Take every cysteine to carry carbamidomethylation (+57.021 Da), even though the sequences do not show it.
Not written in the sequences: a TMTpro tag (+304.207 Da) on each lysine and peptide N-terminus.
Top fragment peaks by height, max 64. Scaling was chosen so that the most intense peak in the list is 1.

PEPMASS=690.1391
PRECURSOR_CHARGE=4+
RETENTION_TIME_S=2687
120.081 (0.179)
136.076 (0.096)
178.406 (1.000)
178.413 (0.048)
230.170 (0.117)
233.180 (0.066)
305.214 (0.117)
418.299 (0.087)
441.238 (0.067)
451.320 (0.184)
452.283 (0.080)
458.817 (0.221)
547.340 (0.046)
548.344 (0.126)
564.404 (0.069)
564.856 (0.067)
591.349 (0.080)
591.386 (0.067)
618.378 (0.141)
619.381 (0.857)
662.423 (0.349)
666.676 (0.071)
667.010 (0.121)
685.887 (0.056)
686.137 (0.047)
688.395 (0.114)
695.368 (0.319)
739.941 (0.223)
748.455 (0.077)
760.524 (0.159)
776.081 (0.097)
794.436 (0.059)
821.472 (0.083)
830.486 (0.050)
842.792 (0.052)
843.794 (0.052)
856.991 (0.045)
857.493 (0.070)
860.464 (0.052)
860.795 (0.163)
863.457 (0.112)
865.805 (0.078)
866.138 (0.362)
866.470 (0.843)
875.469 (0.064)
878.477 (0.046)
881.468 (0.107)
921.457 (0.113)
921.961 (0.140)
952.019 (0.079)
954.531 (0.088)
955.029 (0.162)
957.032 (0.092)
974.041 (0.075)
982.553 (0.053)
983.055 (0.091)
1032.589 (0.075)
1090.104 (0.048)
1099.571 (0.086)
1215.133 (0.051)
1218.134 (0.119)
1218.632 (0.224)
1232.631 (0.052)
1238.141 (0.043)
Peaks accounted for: y1 +K at 451.320, y2 +L at 564.404, y4 +PV at 760.524, y5^2 +R at 458.817, y7^2 +PD at 564.856, y10^2 +PNR at 748.455, y14^2 at 982.553, y15^3 +V at 688.395, b1 +F at 452.283, b3 +QD at 695.368, b4 +V at 794.436, b5 +S at 881.468, b7 +FA at 1099.571, b13^2 at 921.457, b14^3 +R at 666.676, y10-NH3^2 at 739.941, y11-NH3^2 at 821.472, y12-NH3^2 at 856.991, y14-NH3^2 at 974.041, b5-H2O at 863.457, parent-NH3^4 at 685.887, imm. F at 120.081, imm. Y at 136.076, intact tag at 305.214, b14^3 13C at 667.010, parent-NH3^4 13C at 686.137, y12-NH3^2 13C at 857.493, b13^2 13C at 921.961, y14^2 13C at 983.055
Candidate sequences:
  FQDVSFAYPNRPDRPVLK (confidence 0.99)
PTMs: only the fixed ones | Elemental formula: C115[13C]14H199N29[15N]4O33 | Monoisotopic mass: 2756.5259 Da | Backbone bonds with an ion: 11 of 17 | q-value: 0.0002 | Residues the ladder does not order: Q2-D3, F6-A7, P9-R11, P12-D13, P15-V16

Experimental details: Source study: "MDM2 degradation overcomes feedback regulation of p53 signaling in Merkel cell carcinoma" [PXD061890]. Taxonomy: Homo sapiens. Proteins were subjected to digestion with trypsin. Setup: Orbitrap Fusion Lumos, HCD.